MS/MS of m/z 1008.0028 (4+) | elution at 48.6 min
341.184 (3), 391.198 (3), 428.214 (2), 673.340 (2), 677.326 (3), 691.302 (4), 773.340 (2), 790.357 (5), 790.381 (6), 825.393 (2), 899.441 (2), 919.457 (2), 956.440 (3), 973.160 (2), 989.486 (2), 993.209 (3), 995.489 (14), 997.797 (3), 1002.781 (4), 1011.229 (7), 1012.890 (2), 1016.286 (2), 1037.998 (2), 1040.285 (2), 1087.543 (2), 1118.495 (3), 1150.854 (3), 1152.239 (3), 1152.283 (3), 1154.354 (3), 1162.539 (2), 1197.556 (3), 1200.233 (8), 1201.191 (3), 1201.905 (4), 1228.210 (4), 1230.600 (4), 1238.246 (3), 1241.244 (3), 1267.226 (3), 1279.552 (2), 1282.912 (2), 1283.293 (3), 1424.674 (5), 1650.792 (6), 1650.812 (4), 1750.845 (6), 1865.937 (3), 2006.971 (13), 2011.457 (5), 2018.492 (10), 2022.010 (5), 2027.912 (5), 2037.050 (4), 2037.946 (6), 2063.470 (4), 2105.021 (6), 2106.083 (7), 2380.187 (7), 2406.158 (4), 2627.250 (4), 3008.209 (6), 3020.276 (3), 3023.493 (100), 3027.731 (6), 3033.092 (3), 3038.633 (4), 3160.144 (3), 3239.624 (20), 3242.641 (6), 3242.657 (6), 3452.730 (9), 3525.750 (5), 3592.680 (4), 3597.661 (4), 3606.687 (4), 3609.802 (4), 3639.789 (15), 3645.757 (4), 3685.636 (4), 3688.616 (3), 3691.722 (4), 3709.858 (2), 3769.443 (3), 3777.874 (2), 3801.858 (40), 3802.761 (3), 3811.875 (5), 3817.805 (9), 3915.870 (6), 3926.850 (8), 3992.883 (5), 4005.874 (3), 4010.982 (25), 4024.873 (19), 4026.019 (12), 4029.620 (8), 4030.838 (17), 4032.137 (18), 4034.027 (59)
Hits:
- INYDANVPTDHLAGPAFQIQITPPSTNKEGNAWTYGK (confidence 0.90)
Error: +2.9 ppm; Matched intensity: 31%; Cleavages seen: 11 of 36; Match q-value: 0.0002; Precursor neutral mass: 4027.982 Da
Ion assignments: y16 1750.845; y30 3239.624; y32 3452.730; y35 3801.858; y36 3915.870; b3 391.198; b6 691.302; b7 790.381; b12++ 677.326; b13 1424.674; b16++ 825.393; b22 2380.187; y28-H2O 3023.493; b7-NH3 773.340; b23-NH3++ 1230.600; b34-NH3 3645.757

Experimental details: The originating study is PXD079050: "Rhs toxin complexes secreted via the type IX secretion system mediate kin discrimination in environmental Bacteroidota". The biological source of the sample is Chryseobacterium nematophagum. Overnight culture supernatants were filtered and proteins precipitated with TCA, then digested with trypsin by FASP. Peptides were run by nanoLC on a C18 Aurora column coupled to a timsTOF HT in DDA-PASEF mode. The proteins underwent trypsin digestion. Mass spectrometer: timsTOF HT.